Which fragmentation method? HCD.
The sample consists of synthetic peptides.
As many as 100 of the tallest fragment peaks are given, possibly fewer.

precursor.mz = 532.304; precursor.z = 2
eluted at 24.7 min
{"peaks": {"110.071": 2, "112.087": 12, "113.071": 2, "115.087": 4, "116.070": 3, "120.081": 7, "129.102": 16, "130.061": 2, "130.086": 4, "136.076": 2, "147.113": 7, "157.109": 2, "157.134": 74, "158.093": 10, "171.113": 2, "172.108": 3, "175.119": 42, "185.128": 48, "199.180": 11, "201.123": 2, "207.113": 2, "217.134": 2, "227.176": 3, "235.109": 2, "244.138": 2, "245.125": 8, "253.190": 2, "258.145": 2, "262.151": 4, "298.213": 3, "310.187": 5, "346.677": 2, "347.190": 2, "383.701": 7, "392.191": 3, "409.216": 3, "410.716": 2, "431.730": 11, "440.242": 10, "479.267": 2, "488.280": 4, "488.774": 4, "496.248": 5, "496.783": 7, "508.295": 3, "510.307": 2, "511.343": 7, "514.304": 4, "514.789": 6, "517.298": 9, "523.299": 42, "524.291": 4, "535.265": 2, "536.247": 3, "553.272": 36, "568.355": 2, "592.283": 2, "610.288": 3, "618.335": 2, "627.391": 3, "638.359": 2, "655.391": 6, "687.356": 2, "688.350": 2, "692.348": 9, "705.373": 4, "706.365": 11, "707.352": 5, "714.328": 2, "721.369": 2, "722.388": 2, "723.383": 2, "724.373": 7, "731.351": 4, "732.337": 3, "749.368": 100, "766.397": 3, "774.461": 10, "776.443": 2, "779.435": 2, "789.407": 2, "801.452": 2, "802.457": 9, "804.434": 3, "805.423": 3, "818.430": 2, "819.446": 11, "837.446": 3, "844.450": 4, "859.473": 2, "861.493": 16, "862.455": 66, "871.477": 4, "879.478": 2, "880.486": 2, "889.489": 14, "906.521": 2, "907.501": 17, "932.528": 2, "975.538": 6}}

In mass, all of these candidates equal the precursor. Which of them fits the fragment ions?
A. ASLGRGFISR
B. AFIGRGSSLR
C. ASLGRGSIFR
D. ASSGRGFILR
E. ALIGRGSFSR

E. Matches among the b and y ions: 5 for A, 3 for B, 3 for C, 3 for D and 16 for E.

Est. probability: 99%
Fragment ions: immonium R-NH3 (112.087), immonium F (120.081), y1-H2O+ (157.109), a2+ (157.134), y1-NH3+ (158.093), int(IG) (171.113), y1+ (175.119), b2+ (185.128), int(LI-CO) (199.180), int(SF-CO) (207.113), int(LI) (227.176), int(SF) (235.109), y2-H2O+ (244.138), y2-NH3+ (245.125), y2+ (262.151), b3+ (298.213), y6-NH3++ (346.677), y7++ (383.701), y3-NH3+ (392.191), y3+ (409.216), y8-NH3++ (431.730), y8++ (440.242), y4+ (496.248), y9++ (496.783), prec-H2O++ (523.299), y5-H2O+ (535.265), y5-NH3+ (536.247), y5+ (553.272), b6+ (568.355), a7+ (627.391), b7-NH3+ (638.359), b7+ (655.391), y6-NH3+ (692.348), y7-NH3+ (749.368), y7+ (766.397), a8+ (774.461), b8+ (802.457), a9+ (861.493), y8-NH3+ (862.455), b9-H2O+ (871.477), y8+ (879.478), b9+ (889.489), y9-NH3+ (975.538)